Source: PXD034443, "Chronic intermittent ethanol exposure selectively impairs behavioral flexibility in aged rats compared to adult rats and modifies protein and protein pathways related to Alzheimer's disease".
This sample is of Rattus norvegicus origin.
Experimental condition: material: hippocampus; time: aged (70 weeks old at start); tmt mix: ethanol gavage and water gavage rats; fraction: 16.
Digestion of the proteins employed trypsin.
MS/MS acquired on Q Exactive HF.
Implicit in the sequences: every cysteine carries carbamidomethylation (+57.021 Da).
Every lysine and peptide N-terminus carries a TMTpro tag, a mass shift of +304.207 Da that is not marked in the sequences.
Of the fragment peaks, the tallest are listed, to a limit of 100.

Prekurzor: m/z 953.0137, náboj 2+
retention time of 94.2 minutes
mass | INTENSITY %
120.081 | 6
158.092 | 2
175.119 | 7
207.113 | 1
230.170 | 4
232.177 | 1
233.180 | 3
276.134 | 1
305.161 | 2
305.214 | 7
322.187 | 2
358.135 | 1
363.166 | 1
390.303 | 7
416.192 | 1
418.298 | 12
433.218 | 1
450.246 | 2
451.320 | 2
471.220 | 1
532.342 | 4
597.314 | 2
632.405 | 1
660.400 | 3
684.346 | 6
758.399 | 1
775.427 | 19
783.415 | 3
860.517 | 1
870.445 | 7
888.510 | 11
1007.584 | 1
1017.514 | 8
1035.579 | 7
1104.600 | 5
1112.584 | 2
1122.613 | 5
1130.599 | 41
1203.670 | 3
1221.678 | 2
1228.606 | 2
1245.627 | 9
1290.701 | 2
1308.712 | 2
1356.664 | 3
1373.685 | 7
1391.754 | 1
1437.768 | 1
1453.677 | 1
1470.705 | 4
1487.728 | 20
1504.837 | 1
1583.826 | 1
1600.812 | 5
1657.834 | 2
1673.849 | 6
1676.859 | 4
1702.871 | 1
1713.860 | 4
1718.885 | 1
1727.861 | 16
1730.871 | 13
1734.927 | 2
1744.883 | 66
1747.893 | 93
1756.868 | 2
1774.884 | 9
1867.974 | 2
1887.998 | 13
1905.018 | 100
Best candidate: LNQDLFSVSFQFR
Chance of being right: 0.99
PTMs: only the fixed ones; Monoisotopic mass: 1904.0117 Da; Bond coverage: 12 of 12; Source protein: Contactin associated protein 2 (Cntnap2, A0A8I6GH02); Species: Rattus norvegicus; Neutral mass: 1904.013 Da
Annotated peaks:
m/z 1905.018: parent+
m/z 1130.599: y9+
m/z 1487.728: y12+
m/z 775.427: b4+
m/z 418.298: b1+
m/z 888.510: b5+
m/z 1245.627: y10+
m/z 1017.514: y8+
m/z 390.303: a1+
m/z 175.119: y1+
m/z 305.214: whole tag
m/z 1373.685: y11+
m/z 870.445: y7+
m/z 1035.579: b6+
m/z 120.081: immonium F
m/z 684.346: y5+
m/z 1122.613: b7+
m/z 1104.600: b7-H2O+
m/z 532.342: b2+
m/z 1470.705: y12-NH3+
m/z 783.415: y6+
m/z 660.400: b3+
m/z 1203.670: b8-H2O+
m/z 1356.664: y11-NH3+
m/z 1308.712: b9+
m/z 597.314: y4+
m/z 1228.606: y10-NH3+
m/z 305.161: y2-NH3+
m/z 450.246: y3+
m/z 158.092: y1-NH3+
m/z 1112.584: y9-H2O+
m/z 1221.678: b8+
m/z 1290.701: b9-H2O+
m/z 322.187: y2+
m/z 358.135: internal NQD
m/z 1007.584: a6+
m/z 860.517: a5+
m/z 758.399: b4-NH3+
m/z 632.405: a3+
m/z 363.166: internal SFQ
m/z 433.218: y3-NH3+
m/z 471.220: internal NQDL
m/z 1437.768: b10-H2O+
m/z 1583.826: b11+